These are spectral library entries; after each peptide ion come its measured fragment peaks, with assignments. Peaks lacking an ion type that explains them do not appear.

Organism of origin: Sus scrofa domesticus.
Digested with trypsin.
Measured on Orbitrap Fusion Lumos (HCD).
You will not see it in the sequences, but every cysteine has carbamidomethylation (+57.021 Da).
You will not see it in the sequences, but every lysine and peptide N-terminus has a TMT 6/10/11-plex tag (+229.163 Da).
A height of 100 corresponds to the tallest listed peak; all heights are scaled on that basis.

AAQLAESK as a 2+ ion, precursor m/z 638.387
200.10 (4) <int AQ>
230.17 (100) <whole tag>
273.21 (20) <a1>
301.21 (37) <b1>
313.19 (5) <int AQL>
344.25 (10) <a2>
372.24 (34) <b2>
376.28 (27) <y1>
463.31 (30) <y2>
472.31 (12) <a3>
500.30 (55) <b3>
574.34 (6) <y3-H2O>
585.39 (10) <a4>
592.35 (34) <y3>
613.39 (29) <b4>
629.87 (4) <p-NH3^2>
663.39 (31) <y4>
684.42 (21) <b5>
776.47 (21) <y5>
785.47 (6) <a6>
813.47 (20) <b6>
887.50 (4) <y6-NH3>
900.50 (5) <b7>
904.53 (8) <y6>
975.57 (13) <y7>
Confidence in the match: very high, 99%

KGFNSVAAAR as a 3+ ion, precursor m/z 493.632
120.08 (8) <F immonium>
158.09 (19) <y1-NH3>
175.12 (61) <y1>
229.13 (15) <y2-NH3>
230.17 (100) <whole tag>
300.17 (7) <y3-NH3>
322.73 (8) <b2^2>
388.23 (20) <y4>
396.26 (10) <b3^2>
453.28 (38) <b4^2>
487.30 (10) <y5>
487.79 (11) <b5-H2O^2>
496.80 (70) <b5^2>
546.33 (27) <b6^2>
574.33 (14) <y6>
581.85 (33) <b7^2>
688.37 (10) <y7>
892.46 (20) <y9>
Confidence in the match: very high, 99%

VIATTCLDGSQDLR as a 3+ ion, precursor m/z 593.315
133.04 (19) <C(cam) immonium>
175.12 (37) <y1>
230.17 (100) <whole tag>
288.20 (83) <y2>
301.24 (30) <a1>
329.24 (63) <b1>
442.32 (59) <b2>
513.36 (75) <b3>
596.40 (38) <b4-H2O>
614.41 (45) <b4>
675.34 (66) <y6>
697.44 (30) <b5-H2O>
715.45 (13) <b5>
790.37 (52) <y7>
903.45 (20) <y8>
Confidence in the match: very high, 99%

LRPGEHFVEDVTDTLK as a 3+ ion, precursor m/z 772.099
110.07 (27) <H immonium>
120.08 (12) <F immonium>
230.17 (100) <whole tag>
315.26 (8) <a1>
343.25 (8) <b1>
376.28 (55) <y1>
391.74 (11) <b5^2>
451.76 (17) <b6-NH3^2>
460.27 (49) <b6^2>
482.33 (5) <b2-NH3>
489.36 (12) <y2>
533.80 (35) <b7^2>
583.34 (13) <b8^2>
590.41 (19) <y3>
647.86 (13) <b9^2>
705.37 (44) <b10^2>
705.43 (10) <y4>
765.44 (17) <b5-NH3>
782.47 (12) <b5>
806.48 (17) <y5>
891.53 (6) <a6>
905.55 (7) <y6>
919.53 (13) <b6>
Confidence in the match: very high, 99%

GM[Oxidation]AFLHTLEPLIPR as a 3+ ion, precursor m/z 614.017
110.07 (100) <H immonium>
120.08 (36) <F immonium>
175.12 (19) <y1>
230.17 (82) <whole tag>
255.14 (37) <y2-NH3>
272.17 (26) <y2>
441.27 (19) <b3-CH4SO>
505.26 (27) <b3>
588.33 (69) <b4-CH4SO>
595.39 (100) <y5>
652.33 (47) <b4>
701.42 (56) <b5-CH4SO>
724.43 (19) <y6>
765.42 (36) <b5>
837.52 (32) <y7>
938.57 (49) <y8>
Confidence in the match: very high, 99%